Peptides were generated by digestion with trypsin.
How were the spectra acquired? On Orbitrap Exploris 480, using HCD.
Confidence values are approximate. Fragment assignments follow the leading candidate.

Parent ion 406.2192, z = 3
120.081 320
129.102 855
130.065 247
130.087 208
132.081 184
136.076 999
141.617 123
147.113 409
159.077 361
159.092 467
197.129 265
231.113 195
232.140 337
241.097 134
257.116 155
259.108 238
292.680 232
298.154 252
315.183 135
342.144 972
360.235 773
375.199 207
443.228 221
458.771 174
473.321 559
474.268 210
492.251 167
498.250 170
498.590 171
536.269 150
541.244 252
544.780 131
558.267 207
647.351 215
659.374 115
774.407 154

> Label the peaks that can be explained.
{"y1 +K": 147.11, "y3 +GR": 360.24, "y4 +L": 473.32, "y6 +DE[+57.0215]": 774.41, "y8++ +WQ": 544.78, "b2 +KW": 315.18, "b4 +QD": 558.27, "y1-H2O": 129.10, "y1-NH3": 130.09, "y7-NH3++": 443.23, "y8-NH3++": 536.27, "b2-NH3": 298.15, "b4-NH3": 541.24, "immonium W": 159.09}

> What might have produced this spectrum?
KWQDE[+57.0215]LGRK (strong)

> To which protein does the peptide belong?
60S ribosomal protein L3 (LOC113506956, A0A7E5WYP5), residues 136 to 144.